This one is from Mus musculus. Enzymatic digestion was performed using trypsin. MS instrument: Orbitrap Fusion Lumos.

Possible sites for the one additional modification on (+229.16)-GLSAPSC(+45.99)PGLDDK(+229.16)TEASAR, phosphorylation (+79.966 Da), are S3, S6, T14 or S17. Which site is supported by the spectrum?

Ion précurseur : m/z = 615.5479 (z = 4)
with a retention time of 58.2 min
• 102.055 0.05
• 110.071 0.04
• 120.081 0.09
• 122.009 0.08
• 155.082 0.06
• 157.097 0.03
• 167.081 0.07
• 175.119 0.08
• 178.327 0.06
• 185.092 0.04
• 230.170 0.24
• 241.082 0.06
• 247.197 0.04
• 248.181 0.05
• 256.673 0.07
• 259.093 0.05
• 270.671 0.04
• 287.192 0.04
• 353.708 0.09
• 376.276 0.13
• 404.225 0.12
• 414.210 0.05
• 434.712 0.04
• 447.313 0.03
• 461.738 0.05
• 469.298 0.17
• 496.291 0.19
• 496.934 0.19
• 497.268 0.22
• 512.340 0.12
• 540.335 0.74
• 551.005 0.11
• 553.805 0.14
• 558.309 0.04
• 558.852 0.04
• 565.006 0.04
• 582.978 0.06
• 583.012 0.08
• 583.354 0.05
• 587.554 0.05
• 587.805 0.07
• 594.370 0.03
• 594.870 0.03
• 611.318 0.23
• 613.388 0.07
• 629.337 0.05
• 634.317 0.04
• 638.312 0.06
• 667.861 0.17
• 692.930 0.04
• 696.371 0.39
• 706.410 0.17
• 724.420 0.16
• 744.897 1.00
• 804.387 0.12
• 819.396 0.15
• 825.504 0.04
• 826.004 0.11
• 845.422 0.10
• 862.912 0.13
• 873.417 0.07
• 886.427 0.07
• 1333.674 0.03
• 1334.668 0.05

Position of the modification: S3. Written out: (+229.16)-GLS(+79.97)APSC(+45.99)PGLDDK(+229.16)TEASAR. A modification at S3 accounts for b4+ at 638.312 and y14++ at 862.912, whereas one at S6 does not. What is seen for y9++ at 611.318, y11++ at 696.371 and y12++ at 744.897 fits S3 and does not fit T14. The observation of y9++ at 611.318, y11++ at 696.371 and y12++ at 744.897 is consistent with S3 and inconsistent with S17.

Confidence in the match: confident
Ions assigned: 102.055 is E immonium; 155.082 is int(PG); 157.097 is int(PS-CO); 167.081 is int(PS-H2O); 175.119 is y1+; 185.092 is int(PS); 230.170 is tag ion; 287.192 is b1+; 404.225 is y4+; 469.298 is b3-H3PO4+; 496.291 is y7++; 496.934 is y12+++; 497.268 is y12+++ 13C; 540.335 is b4-H3PO4+; 553.805 is y8++; 611.318 is y9++; 634.317 is y6+; 638.312 is b4+; 667.861 is y10++; 696.371 is y11++; 724.420 is b6-H3PO4+; 744.897 is y12++; 804.387 is b6-H2O+; 819.396 is y13++; 862.912 is y14++; 873.417 is b7-H3PO4+